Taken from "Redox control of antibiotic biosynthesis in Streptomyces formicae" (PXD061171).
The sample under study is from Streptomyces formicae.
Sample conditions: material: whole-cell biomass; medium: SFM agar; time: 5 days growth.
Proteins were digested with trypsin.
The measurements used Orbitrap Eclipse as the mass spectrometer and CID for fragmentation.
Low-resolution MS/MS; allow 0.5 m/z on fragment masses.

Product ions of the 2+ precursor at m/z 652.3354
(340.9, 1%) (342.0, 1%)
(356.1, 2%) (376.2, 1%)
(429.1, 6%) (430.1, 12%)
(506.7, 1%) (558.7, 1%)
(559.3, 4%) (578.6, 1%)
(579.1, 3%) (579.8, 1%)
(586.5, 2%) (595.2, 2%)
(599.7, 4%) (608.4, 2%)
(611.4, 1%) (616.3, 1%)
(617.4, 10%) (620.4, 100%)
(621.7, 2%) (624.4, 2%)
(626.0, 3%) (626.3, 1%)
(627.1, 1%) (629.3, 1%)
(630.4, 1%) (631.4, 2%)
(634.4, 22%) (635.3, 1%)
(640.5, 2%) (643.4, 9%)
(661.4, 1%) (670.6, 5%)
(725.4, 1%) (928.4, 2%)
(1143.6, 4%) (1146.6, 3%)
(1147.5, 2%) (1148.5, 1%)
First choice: no confident match
Observed mass: 1302.656 Da